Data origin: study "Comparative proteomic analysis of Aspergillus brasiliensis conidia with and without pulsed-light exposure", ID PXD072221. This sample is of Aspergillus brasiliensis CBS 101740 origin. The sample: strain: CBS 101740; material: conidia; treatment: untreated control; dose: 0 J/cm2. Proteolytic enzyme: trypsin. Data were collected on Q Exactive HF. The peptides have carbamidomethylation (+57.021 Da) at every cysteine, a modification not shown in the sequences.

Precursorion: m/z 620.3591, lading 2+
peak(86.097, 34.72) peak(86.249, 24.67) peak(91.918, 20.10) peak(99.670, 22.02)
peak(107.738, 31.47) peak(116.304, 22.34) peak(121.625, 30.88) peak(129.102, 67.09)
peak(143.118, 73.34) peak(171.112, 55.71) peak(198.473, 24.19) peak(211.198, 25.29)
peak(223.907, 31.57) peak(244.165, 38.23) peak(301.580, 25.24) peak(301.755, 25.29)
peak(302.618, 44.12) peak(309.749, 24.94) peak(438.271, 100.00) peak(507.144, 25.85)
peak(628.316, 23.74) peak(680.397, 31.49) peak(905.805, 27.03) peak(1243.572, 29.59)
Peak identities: [(86.097, "imm(L/I)"), (129.102, "y1-H2O"), (143.118, "a2"), (171.112, "b2"), (244.165, "y2"), (438.271, "y4"), (680.397, "y6")]
Possible peptides:
1. GIEFIKNPPPK (0.90)
PTMs: none
Elemental formula: C59H94N14O15
Calculated mass: 1238.7023 Da
Precursor error: +1.1 ppm
Explained intensity: 47%
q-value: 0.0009
From protein: malate dehydrogenase (ASPBRDRAFT_67945, A0A1L9UC22)
Residues: 320-330
Protein's organism: Aspergillus brasiliensis
Neutral mass: 1238.704 Da
Order taken from the database: G1-I2, E3-I5, K6-N7, P10-K11